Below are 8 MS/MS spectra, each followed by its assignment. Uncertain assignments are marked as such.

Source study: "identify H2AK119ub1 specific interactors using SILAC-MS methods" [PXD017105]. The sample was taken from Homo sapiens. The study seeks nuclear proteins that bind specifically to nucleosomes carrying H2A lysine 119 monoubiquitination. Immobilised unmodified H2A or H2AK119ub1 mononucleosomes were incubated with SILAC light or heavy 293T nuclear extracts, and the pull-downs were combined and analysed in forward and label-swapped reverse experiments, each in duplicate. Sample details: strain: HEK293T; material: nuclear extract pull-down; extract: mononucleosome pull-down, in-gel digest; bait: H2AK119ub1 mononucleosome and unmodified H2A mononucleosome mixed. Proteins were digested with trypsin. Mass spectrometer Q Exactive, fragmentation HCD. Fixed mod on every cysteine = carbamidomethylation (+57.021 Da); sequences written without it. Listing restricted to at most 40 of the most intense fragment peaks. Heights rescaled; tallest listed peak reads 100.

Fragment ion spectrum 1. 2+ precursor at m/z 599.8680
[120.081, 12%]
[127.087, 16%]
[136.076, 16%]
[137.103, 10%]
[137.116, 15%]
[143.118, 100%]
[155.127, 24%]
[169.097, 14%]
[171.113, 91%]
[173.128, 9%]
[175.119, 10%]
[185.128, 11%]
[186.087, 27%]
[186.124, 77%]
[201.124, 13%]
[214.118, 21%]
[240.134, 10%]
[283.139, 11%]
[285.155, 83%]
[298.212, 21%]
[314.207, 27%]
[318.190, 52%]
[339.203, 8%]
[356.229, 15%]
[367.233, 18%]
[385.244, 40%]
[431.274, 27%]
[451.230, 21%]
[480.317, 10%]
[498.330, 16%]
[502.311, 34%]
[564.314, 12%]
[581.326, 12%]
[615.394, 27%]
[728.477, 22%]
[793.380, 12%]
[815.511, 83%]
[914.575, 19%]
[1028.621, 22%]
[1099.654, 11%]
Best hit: not identified

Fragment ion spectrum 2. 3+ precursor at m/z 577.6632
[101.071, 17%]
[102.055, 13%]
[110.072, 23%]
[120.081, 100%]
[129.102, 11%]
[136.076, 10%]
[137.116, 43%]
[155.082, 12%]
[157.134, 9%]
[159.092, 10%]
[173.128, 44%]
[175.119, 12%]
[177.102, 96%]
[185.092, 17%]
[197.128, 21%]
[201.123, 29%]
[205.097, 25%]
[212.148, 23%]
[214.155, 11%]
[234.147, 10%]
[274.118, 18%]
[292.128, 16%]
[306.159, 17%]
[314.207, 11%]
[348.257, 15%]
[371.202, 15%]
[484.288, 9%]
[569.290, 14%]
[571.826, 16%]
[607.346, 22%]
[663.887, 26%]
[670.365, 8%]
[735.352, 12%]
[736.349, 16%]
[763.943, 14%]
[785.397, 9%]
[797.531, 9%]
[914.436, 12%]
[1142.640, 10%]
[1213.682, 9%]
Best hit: not identified

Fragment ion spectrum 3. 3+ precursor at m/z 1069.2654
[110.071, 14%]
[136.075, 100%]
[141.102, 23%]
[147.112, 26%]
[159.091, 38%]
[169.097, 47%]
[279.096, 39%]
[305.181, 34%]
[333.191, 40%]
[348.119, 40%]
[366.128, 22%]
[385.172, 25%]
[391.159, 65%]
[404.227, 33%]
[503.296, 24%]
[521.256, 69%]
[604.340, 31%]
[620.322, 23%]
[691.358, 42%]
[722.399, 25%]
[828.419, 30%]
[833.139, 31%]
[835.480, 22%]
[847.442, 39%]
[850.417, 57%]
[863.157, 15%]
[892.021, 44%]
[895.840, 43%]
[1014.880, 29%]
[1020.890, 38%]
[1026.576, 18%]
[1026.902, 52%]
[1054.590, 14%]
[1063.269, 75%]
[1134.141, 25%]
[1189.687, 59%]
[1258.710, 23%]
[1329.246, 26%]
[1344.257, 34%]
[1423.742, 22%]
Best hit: no peptide assigned

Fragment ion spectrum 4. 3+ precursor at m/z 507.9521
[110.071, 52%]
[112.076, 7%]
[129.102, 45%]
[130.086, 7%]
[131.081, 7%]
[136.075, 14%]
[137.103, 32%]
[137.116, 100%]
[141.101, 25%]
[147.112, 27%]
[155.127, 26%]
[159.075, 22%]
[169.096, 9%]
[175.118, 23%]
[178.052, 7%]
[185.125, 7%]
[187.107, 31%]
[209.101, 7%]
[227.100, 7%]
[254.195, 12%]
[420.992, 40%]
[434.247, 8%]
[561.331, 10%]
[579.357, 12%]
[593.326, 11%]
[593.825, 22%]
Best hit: none found

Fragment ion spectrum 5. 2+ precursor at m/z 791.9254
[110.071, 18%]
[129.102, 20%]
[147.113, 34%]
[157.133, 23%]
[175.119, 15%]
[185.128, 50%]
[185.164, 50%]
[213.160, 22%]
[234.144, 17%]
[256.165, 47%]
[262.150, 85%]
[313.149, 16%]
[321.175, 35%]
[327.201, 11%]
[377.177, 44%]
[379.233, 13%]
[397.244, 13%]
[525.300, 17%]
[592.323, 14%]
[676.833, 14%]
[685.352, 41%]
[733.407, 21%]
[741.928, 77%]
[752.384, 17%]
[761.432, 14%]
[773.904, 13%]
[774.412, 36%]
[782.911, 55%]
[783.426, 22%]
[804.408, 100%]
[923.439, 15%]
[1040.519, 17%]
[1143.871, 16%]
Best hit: no confident match

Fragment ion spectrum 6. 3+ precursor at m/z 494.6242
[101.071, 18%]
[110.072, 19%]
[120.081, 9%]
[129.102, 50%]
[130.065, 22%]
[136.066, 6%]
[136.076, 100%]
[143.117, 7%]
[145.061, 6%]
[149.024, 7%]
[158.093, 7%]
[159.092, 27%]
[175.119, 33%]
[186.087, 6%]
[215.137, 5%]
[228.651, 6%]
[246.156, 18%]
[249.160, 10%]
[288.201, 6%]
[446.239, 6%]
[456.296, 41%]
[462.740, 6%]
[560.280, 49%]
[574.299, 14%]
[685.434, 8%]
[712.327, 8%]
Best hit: none found

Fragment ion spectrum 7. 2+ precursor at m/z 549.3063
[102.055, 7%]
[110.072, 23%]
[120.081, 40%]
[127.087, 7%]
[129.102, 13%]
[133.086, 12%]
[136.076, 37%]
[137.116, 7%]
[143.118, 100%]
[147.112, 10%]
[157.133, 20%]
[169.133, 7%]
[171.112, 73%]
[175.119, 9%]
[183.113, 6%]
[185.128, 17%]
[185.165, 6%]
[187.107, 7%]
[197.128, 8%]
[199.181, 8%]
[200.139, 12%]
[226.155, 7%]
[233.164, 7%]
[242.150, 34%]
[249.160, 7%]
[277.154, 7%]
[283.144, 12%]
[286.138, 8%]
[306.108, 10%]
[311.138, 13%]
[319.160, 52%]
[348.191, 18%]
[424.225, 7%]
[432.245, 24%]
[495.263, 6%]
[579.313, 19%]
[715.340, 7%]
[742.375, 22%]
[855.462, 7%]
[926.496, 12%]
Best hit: VPRNPTIGDK with an M+1 precursor (0.15) or AVVLEYFTR (0.15)
Another sequence also explains some of the peaks.
Ion assignments (best match):
- 147.112: y(1)+
- 319.160: y(3)+
- 432.245: y(4)+
- 197.128: b(2)+
- 129.102: y(1)-H2O+
- 169.133: a(2)+

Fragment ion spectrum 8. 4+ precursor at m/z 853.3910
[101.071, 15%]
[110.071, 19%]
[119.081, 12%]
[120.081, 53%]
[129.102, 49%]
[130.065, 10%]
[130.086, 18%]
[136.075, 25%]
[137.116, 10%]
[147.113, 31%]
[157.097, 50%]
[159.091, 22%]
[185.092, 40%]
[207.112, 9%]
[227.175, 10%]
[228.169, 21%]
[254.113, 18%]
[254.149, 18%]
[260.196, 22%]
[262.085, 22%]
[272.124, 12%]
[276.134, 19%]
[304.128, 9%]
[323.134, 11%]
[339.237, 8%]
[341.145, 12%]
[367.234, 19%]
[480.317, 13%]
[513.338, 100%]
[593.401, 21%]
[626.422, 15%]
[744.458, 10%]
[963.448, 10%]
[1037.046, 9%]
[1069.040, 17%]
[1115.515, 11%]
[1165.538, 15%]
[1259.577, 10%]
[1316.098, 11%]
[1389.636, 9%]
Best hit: SPSSFQFNWTEEDTDRTCFHGHSLQGVLK (0.60)
Ion assignments:
- 147.113: y(1)+
- 260.196: y(2)+
- 744.458: y(7)+
- 1165.538: y(20)++
- 185.092: b(2)+
- 272.124: b(3)+
- 129.102: y(1)-H2O+
- 130.086: y(1)-NH3+
- 254.113: b(3)-H2O+
- 341.145: b(4)-H2O+
- 157.097: a(2)+
- 101.071: imm(Q)
- 110.071: imm(H)
- 120.081: imm(F)
- 159.091: imm(W)